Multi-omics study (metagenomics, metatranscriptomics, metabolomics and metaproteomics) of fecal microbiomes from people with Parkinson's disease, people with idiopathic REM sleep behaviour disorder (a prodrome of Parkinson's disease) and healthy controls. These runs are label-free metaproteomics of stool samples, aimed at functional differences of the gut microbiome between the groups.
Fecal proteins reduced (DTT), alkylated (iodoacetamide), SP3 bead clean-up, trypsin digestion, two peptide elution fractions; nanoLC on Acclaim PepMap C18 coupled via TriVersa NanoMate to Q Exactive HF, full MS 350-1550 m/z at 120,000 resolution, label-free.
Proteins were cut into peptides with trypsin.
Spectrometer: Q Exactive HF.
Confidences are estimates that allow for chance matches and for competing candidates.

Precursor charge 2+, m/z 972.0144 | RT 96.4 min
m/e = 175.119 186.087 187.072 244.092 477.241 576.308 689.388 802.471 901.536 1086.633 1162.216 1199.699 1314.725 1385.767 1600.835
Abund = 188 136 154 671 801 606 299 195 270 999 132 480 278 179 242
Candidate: DAGVTNADLGQVLLVGGSTR (99%)
Mods: none; Molecular formula: C81H139N25O30; Explained intensity: 98%; Cleavages seen: 13 of 19; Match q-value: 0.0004; Observed mass: 1942.014 Da; Order taken from the database: D1-A2, T5-N6, G10-Q11, G16-T19
Fragment ions: 175.119 [y1], 186.087 [int NA], 187.072 [b2], 244.092 [b3], 477.241 [y5], 576.308 [y6], 689.388 [y7], 802.471 [y8], 901.536 [y9], 1086.633 [y11], 1199.699 [y12], 1314.725 [y13], 1385.767 [y14], 1600.835 [y16]